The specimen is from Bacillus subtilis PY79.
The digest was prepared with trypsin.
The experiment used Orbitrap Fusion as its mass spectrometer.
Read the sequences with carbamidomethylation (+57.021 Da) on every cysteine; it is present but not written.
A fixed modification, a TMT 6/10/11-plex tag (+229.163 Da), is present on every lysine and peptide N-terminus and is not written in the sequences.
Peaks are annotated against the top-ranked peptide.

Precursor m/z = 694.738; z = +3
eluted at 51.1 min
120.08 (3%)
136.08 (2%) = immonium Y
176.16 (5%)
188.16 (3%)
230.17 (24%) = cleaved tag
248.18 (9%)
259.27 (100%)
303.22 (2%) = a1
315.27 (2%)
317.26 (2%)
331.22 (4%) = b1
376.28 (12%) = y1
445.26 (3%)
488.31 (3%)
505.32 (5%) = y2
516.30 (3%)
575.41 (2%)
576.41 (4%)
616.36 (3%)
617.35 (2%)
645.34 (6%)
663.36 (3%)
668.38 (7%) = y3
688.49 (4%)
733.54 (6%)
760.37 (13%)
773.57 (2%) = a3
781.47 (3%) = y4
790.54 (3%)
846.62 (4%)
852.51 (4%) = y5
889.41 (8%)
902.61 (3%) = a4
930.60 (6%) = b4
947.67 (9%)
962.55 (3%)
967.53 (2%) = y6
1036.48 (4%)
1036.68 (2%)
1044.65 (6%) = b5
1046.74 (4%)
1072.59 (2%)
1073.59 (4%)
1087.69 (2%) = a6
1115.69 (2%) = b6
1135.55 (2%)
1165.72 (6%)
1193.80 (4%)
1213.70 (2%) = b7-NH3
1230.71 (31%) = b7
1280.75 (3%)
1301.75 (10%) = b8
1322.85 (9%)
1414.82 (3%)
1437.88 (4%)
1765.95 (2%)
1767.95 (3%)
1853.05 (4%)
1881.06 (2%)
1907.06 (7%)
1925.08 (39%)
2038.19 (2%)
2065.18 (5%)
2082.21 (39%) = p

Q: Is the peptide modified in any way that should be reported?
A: None to report.

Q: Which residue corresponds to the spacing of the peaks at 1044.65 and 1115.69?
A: The residue matching the gap of 71.04 is alanine (A), residue mass 71.04.

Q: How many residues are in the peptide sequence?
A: The peptide has 12 residues.

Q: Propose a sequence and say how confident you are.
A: TKLENADALYEK
How sure: near certain, 99%

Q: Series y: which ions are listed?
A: y1, y2, y3, y4, y5 and y6.

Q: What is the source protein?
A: Uncharacterized protein YqeH (yqeH, P54453), residues 287 to 298.

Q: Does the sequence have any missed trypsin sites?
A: The chain stayed uncut after K2, which makes 1.

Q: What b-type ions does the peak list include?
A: b1, b4, b5, b6, b7 and b8.